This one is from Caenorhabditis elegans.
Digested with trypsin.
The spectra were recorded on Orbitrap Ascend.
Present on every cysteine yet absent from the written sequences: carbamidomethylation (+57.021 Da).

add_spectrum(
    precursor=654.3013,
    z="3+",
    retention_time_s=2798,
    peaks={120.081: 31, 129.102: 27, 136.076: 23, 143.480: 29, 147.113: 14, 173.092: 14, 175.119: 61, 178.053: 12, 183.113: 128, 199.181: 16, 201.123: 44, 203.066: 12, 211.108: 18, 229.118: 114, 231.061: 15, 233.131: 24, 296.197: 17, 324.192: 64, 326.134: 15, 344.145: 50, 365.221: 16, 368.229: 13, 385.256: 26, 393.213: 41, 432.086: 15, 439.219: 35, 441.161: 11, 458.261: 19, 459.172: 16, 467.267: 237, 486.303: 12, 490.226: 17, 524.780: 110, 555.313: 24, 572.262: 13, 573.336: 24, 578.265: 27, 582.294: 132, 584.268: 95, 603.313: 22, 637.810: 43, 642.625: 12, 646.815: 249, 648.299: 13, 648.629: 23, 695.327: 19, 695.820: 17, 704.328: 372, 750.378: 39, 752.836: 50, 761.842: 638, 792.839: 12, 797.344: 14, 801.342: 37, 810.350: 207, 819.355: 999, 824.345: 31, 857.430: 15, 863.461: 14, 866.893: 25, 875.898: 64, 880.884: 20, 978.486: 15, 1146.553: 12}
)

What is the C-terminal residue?
R, that is, arginine.

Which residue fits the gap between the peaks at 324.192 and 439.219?
Observed difference: 115.027. Matching residue: aspartate (D). Residue mass: 115.027.

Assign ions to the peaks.
  120.081 immonium F
  175.119 y1
  183.113 a2
  201.123 int(LD-CO)
  203.066 int(DD-CO)
  211.108 b2
  229.118 int(LD)
  231.061 int(DD)
  296.197 a3
  324.192 b3
  344.145 int(LDD)
  365.221 y6 2+
  368.229 y3-NH3
  385.256 y3
  439.219 b4
  458.261 y8-H2O 2+
  459.172 int(LDDD)
  467.267 y8 2+
  486.303 y4
  524.780 y9 2+
  573.336 y5
  582.294 y10 2+
  584.268 y15 3+
  637.810 y11-H2O 2+
  646.815 y11 2+
  648.299 precursor-H2O 3+
  648.629 precursor-NH3 3+
  695.327 y12-H2O 2+
  695.820 y12-NH3 2+
  704.328 y12 2+
  752.836 y13-H2O 2+
  761.842 y13 2+
  810.350 y14-H2O 2+
  819.355 y14 2+
  866.893 y15-H2O 2+
  875.898 y15 2+
  1146.553 y10-NH3

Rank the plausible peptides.
[Gln->pyro-Glu]-QVLDDDEDDGFRSTPLR - almost certain